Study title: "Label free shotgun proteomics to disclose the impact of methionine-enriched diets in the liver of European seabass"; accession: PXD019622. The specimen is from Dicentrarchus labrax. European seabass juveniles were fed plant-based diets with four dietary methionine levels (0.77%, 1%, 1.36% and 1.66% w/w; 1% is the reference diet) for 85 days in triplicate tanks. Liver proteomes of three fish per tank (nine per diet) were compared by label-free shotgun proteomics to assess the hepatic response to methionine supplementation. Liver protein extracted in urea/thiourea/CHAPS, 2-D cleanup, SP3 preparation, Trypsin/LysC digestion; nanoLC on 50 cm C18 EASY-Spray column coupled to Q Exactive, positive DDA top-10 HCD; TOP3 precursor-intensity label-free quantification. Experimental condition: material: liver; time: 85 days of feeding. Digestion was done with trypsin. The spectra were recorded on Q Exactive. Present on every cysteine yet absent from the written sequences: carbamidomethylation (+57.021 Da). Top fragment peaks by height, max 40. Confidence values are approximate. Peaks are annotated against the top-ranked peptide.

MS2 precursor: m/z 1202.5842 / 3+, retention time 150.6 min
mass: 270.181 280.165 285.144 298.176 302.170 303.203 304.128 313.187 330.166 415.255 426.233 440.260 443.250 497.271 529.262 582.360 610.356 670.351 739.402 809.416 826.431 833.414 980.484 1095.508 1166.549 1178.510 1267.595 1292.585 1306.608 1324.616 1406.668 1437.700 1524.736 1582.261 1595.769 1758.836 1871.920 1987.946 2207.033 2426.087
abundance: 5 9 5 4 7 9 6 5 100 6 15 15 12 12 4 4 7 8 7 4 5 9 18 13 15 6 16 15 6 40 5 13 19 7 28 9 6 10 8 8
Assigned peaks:
y3 +GVK	303.203
y4 +H	440.260
y6 +TE	670.351
y7 +Y	833.414
y8 +F	980.484
y9 +D	1095.508
y10 +A	1166.549
y11 +T	1267.595
y12 +G	1324.616
y13 +L	1437.700
y14 +S	1524.736
y15 +A	1595.769
y16 +Y	1758.836
y17 +L	1871.920
y20 +GYD	2207.033
y29++	1582.261
b3 +SEL	330.166
b4 +L	443.250
y12-H2O	1306.608
a3	302.170
a4	415.255
int. PTV-H2O	280.165
int. PTV	298.176
int. QAL	313.187
int. PTVQ	426.233
int. PTVQA	497.271
int. PTVQAL	610.356
Candidates:
* SELLPTVQALESMGYDLYASLGTADFYTEHGVK - 0.99
Formula: C162H245N37O54S | Monoisotopic mass: 3604.7283 Da | Error: +0.7 ppm | Share of listed intensity explained: 83% | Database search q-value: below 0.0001 | Protein: Multifunctional protein CAD (cad, A0A8C4HKD8) | Organism: Dicentrarchus labrax | Order not fixed by the main ion series: S1-L3, P5-M13, G14-D16, T28-E29, G31-K33